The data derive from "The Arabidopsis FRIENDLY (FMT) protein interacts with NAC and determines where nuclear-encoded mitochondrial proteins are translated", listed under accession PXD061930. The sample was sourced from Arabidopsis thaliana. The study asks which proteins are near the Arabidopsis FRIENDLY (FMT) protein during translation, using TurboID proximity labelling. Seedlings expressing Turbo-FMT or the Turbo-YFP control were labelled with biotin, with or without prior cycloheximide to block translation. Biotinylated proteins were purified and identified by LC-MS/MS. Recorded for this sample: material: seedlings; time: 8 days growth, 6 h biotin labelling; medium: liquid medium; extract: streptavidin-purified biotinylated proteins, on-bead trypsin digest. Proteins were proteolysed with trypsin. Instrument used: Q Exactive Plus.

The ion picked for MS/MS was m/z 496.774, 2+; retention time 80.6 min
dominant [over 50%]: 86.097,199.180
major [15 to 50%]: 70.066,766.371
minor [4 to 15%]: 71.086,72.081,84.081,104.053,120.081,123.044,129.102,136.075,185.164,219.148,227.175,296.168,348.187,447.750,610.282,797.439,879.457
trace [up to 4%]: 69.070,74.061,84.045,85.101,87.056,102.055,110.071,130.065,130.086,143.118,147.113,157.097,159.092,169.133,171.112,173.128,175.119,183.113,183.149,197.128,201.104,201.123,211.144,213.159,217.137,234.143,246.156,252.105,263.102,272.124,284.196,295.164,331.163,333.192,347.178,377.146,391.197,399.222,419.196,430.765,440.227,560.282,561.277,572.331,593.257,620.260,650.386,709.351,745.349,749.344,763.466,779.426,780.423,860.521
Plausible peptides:
* IIGVDFNSK	0.99
Modified residues: none; Molecular formula: C45H73N11O14; Calculated mass: 991.5338 Da; Share of listed intensity explained: 64%; Backbone bonds with an ion: 7 of 8; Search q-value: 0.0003; Order not shown by the fragments: D5-F6
What each peak is:
mz,ion
86.097,immonium L/I
199.180,a2
766.371,y7
72.081,immonium V
120.081,immonium F
227.175,b2
129.102,y1-H2O
610.282,y5
348.187,y3
879.457,y8
84.081,immonium K-NH3
147.113,y1
272.124,internal GVD
284.196,b3
234.143,y2
331.163,y3-NH3
709.351,y6
130.086,y1-NH3
171.112,internal IG
749.344,y7-NH3
377.146,internal DFN
157.097,internal GV
143.118,internal IG-CO
593.257,y5-NH3
263.102,internal DF
87.056,immonium N
440.227,y8++